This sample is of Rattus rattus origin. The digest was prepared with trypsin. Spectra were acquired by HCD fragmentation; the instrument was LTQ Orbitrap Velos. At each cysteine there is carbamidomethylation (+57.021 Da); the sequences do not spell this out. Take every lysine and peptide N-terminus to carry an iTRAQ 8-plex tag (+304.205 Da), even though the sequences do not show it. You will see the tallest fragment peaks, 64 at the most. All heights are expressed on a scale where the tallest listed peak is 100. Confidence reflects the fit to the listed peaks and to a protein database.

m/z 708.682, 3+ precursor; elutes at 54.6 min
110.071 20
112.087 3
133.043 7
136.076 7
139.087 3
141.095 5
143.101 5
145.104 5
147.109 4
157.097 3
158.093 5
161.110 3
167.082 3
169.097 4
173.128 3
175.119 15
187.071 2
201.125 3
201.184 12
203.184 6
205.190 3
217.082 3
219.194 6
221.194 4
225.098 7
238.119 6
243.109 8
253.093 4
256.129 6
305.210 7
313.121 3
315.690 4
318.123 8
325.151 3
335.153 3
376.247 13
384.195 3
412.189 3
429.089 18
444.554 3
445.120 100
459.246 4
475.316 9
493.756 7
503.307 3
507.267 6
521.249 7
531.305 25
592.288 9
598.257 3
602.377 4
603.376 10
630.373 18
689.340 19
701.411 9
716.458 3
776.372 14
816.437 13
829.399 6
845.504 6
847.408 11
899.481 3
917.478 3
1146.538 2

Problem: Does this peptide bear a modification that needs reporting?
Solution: No, there is none to report.

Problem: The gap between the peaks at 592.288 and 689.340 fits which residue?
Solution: The interval measures 97.052 and matches proline (P), residue mass 97.053.

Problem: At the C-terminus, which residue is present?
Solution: R = arginine.

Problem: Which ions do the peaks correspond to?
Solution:
Imm-R-NH3	112.087
Imm-C(cam)	133.043
y1-NH3+	158.093
y1+	175.119
internal ASP-H2O	238.119
internal ASP	256.129
intact tag	305.210
y2-NH3+	318.123
y2+	335.153
a2+	503.307
y4+	521.249
b2+	531.305
y5+	592.288
a3+	602.377
b3+	630.373
y6+	689.340
b4+	701.411
y7+	776.372
b5+	816.437
y8-H2O+	829.399
y8+	847.408
b6-H2O+	899.481
b6+	917.478
b8-H2O+	1146.538

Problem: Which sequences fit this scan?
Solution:
  PEVADTCSLASPASVCR (almost certain)

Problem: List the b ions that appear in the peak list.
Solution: b2, b3, b4, b5 and b6.